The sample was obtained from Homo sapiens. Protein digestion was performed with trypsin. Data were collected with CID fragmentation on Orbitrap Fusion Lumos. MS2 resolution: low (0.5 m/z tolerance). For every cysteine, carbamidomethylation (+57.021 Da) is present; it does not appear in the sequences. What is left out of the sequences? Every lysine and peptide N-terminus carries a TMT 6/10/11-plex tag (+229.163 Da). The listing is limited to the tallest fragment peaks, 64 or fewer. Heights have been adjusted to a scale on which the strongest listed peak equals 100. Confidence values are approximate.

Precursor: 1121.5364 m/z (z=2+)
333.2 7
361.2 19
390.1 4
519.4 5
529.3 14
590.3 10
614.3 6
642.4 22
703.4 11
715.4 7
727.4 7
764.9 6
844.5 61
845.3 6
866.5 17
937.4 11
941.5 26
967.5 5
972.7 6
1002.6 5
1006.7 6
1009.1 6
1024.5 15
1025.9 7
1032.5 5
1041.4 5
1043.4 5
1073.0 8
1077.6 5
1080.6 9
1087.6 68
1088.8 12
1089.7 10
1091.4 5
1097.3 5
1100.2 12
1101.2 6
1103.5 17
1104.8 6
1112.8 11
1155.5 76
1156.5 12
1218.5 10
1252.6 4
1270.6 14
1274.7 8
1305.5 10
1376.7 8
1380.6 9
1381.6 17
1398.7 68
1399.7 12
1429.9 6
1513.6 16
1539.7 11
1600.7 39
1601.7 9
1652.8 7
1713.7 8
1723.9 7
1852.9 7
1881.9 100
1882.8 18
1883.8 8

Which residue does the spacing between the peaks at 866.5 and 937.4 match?
A difference of 70.9 is observed; it matches alanine (A), residue mass 71.0.

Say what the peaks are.
a_1 = 333.2 | b_1 = 361.2 | y_3 = 390.1 | y_4 = 519.4 | b_3 = 529.3 | y_5 = 590.3 | a_4 = 614.3 | b_4 = 642.4 | y_6 = 703.4 | b_6 = 844.5 | b_6 M+1 = 845.3 | y_7 = 866.5 | y_8 = 937.4 | y_17^2 = 941.5 | b_7 = 972.7 | y_9 = 1024.5 | b_8 = 1087.6 | prec-H2O^2 = 1112.8 | y_10 = 1155.5 | y_10 M+1 = 1156.5 | b_9 = 1218.5 | y_11-H2O = 1252.6 | y_11 = 1270.6 | b_10 = 1305.5 | b_11 = 1376.7 | y_12-H2O = 1380.6 | y_12-NH3 = 1381.6 | y_12 = 1398.7 | y_12 M+1 = 1399.7 | y_13 = 1513.6 | b_12 = 1539.7 | y_14 = 1600.7 | y_14 M+1 = 1601.7 | b_13 = 1652.8 | y_15 = 1713.7 | b_14 = 1723.9 | b_15 = 1852.9 | y_17 = 1881.9 | y_17 M+1 = 1882.8

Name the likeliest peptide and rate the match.
1) MPAISDQDMSAYLAEQSR, confident, 99%

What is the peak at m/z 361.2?
The peak at m/z 361.2 is b_1: the first residue (M), charge 1+.

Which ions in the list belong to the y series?
y3, y4, y5, y6, y7, y8, y9, y10, y11, y12, y13, y14, y15 and y17.

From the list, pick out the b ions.
b1, b3, b4, b6, b7, b8, b9, b10, b11, b12, b13, b14 and b15.